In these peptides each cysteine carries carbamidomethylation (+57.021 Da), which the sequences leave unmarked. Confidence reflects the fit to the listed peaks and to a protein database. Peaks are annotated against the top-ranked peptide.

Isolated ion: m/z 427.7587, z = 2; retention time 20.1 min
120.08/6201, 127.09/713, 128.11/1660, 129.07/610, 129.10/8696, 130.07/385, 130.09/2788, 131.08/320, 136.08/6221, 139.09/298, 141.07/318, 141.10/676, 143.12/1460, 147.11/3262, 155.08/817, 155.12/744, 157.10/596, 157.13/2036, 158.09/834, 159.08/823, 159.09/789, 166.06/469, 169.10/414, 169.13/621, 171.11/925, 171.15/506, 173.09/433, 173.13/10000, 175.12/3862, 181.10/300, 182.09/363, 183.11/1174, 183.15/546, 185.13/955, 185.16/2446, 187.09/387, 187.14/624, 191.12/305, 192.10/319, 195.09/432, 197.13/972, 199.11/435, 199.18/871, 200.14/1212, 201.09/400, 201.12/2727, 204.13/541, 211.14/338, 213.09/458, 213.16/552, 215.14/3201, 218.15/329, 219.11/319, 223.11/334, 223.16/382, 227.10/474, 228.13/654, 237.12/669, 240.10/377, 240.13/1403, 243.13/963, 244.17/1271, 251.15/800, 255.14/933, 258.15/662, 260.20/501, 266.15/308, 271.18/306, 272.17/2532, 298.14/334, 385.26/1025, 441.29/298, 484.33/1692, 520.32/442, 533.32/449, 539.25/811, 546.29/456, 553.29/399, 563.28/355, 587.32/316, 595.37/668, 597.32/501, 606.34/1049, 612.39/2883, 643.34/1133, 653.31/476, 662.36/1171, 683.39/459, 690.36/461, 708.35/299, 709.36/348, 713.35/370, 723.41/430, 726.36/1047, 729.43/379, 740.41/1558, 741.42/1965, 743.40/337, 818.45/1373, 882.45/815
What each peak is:
175.12 → y1 +R
272.17 → y2 +P
385.26 → y3 +I
484.33 → y4 +V
612.39 → y5 +Q
741.42 → y6 +E
243.13 → b2 +LE
158.09 → y1-NH3
255.14 → y2-NH3
595.37 → y5-NH3
723.41 → y6-H2O
215.14 → a2
Sequence: LEQVIPR
Match probability: 99%
Competing matches: none found
Chemical formula: C38H67N11O11; Theoretical neutral mass: 853.5022 Da; Mass error: +0.8 ppm; Backbone bonds with an ion: 6 of 6; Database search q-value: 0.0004; Neutral mass: 853.503 Da; Order not fixed by the main ion series: none

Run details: Digestion was done with trypsin. Data were collected with HCD fragmentation on Q Exactive HF.